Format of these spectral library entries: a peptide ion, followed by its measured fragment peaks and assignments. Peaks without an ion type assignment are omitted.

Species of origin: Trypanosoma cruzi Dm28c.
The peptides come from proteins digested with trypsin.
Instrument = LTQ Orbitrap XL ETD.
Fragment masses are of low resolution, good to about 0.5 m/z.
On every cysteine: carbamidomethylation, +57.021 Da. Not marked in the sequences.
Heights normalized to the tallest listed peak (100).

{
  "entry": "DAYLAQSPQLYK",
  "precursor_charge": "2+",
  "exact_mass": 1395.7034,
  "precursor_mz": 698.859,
  "ions": [[350.0, 30, "b3"], [423.3, 9, "y3"], [463.2, 26, "b4"], [506.1, 13, "a5"], [524.4, 8, "y9++"], [534.3, 45, "b5"], [535.2, 9, "b5 iso1"], [631.4, 8, "y5-NH3"], [645.3, 12, "b6-NH3"], [648.3, 54, "y5"], [649.4, 19, "y5 iso1"], [662.4, 37, "b6"], [663.3, 12, "b6 iso1"], [735.4, 88, "y6"], [736.3, 30, "y6 iso1"], [749.3, 25, "b7"], [845.4, 14, "y7-H2O"], [846.4, 16, "b8"], [863.4, 79, "y7"], [864.4, 24, "y7 iso1"], [917.5, 14, "y8-NH3"], [934.4, 100, "y8"], [935.5, 30, "y8 iso1"], [1047.6, 23, "y9"], [1048.6, 8, "y9 iso1"], [1087.5, 14, "b10"], [1088.5, 9, "b10 iso1"], [1250.6, 13, "b11"]]
}
Match probability: 0.99

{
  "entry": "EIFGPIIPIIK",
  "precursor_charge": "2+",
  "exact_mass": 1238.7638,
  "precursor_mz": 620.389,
  "ions": [[215.0, 9, "a2"], [225.1, 12, "b2-H2O"], [243.1, 16, "b2"], [260.1, 6, "y2"], [372.2, 27, "b3-H2O"], [390.2, 6, "b3"], [397.3, 99, "y7++"], [425.7, 8, "y8++"], [429.3, 21, "b4-H2O"], [447.2, 13, "b4"], [470.3, 86, "y4"], [471.3, 12, "y4 iso1"], [499.5, 88, "y9++"], [526.2, 9, "b5-H2O"], [583.4, 53, "y5"], [584.4, 15, "y5 iso1"], [639.3, 41, "b6-H2O"], [640.4, 6, "b6-H2O iso1"], [696.4, 16, "y6"], [752.4, 34, "b7-H2O"], [753.5, 10, "b7-H2O iso1"], [770.4, 18, "b7"], [771.5, 9, "b7 iso1"], [793.6, 100, "y7"], [794.5, 32, "y7 iso1"], [850.5, 69, "y8"], [851.6, 18, "y8 iso1"], [997.6, 50, "y9"], [998.6, 21, "y9 iso1"], [1093.7, 8, "b10"]]
}
Match probability: 0.99